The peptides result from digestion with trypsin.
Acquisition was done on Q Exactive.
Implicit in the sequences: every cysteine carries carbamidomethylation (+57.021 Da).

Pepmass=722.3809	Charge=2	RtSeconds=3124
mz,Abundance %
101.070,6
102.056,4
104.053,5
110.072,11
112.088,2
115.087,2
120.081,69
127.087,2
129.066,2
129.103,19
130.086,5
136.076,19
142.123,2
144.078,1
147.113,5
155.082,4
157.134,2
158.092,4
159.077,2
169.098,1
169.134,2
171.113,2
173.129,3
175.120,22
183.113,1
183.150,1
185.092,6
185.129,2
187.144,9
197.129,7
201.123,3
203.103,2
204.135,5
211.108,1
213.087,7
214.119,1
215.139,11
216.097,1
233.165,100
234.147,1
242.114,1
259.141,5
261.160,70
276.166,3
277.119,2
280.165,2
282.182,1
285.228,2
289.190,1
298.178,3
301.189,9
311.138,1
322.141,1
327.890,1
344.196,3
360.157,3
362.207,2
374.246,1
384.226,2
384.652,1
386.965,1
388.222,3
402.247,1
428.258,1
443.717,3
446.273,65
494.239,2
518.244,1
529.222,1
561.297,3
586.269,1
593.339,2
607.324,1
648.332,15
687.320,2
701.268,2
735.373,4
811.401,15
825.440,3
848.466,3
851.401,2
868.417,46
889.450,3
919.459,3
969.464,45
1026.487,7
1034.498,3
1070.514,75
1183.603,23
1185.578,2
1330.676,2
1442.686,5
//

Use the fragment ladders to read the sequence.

In neutral form, the 2+ precursor at m/z 722.3809 has a mass of 1442.747 Da.

y ladder from the C-terminus, baseline water + proton = 19.018:
y1 175.120: +156.102 = R
y2 276.166: +101.046 = T
y4 446.273: +170.107 = possibly A + V, or G + L/I (order not shown)
y5 561.297: +115.024 = D
y6 648.332: +87.035 = S
y7 811.401: +163.069 = Y
y8 868.417: +57.016 = G
y9 969.464: +101.047 = T
y10 1070.514: +101.050 = T
y11 1183.603: +113.089 = L/I
y12 1330.676: +147.073 = F
Last y ion to MH+: 113.08 = L/I

With a proton (1.007) as the starting point, the b ladder from the N-terminus reads:
b2 261.160: +260.153 = possibly F + L/I (order not shown)
b3 374.246: +113.086 = L/I

Sequence with mass gaps: LFLTTGYSD[170.107]TR. Any L could be I.

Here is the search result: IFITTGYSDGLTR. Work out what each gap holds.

GL weighs 170.106, for the gap of 170.107.
Its calculated mass is 1442.741 Da, and the precursor gives 1442.747.

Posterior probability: 0.99
Annotation:
* 112.088 = immonium R-NH3
* 120.081 = immonium F
* 136.076 = immonium Y
* 158.092 = y1-NH3
* 159.077 = int. TG
* 171.113 = int. GL
* 175.120 = y1
* 185.092 = int. TT-H2O
* 187.144 = int. IT-CO
* 197.129 = int. IT-H2O
* 203.103 = int. TT
* 215.139 = int. IT
* 233.165 = a2
* 259.141 = y2-NH3
* 261.160 = b2
* 276.166 = y2
* 322.141 = int. TGY
* 344.196 = int. FIT-H2O
* 362.207 = int. FIT
* 374.246 = b3
* 428.258 = y4-H2O
* 446.273 = y4
* 561.297 = y5
* 648.332 = y6
* 811.401 = y7
* 851.401 = y8-NH3
* 868.417 = y8
* 969.464 = y9
* 1070.514 = y10
* 1183.603 = y11
* 1330.676 = y12
Looks chimeric with: AGLNEIHLPAMQPGSSIM(ox)PGK, 3+, precursor 722.04. Ions: b2 129.066, y1 147.113, y2 204.135, y3 301.189, y7 735.373, b8 848.466, y9 889.450